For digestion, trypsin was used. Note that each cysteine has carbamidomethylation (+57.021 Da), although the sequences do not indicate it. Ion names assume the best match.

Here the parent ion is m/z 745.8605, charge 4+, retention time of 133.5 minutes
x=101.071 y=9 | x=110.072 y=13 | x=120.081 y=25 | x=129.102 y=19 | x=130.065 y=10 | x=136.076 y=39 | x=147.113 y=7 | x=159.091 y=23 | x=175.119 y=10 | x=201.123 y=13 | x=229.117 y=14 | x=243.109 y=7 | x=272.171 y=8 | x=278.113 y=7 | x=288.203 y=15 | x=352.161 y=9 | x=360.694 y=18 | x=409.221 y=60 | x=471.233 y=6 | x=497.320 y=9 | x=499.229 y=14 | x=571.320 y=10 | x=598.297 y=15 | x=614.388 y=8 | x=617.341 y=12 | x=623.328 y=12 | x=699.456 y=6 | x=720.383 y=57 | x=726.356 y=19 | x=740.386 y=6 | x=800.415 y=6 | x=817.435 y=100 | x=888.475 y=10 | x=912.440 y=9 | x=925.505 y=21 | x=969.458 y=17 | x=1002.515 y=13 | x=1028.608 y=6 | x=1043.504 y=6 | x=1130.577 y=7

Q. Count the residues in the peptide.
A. 25 residues long.

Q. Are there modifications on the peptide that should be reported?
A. The answer is no.

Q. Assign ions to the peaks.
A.
| m/z | ion |
|---|---|
| 175.119 | y_1 +R |
| 272.171 | y_2 +P |
| 623.328 | y_5 +GFF |
| 720.383 | y_6 +P |
| 360.694 | y_6²⁺ |
| 817.435 | y_7 +P |
| 409.221 | y_7²⁺ |
| 888.475 | y_8 +A |
| 1002.515 | y_9 +N |
| 1130.577 | y_10 +Q |
| 352.161 | b_3 +VDH |
| 499.229 | b_4 +F |
| 598.297 | b_5 +V |
| 726.356 | b_6 +Q |
| 912.440 | b_7 +W |
| 969.458 | b_8 +G |
| 800.415 | y_7-NH3 |
| 471.233 | a_4 |
| 243.109 | int QN |
| 278.113 | int NY |
| 101.071 | Imm-Q |
| 110.072 | Imm-H |
| 120.081 | Imm-F |
| 136.076 | Imm-Y |
| 159.091 | Imm-W |

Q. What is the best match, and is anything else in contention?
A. VDHFVQWGVDNYNYLQNAPPGFFPR
Certainty: 0.99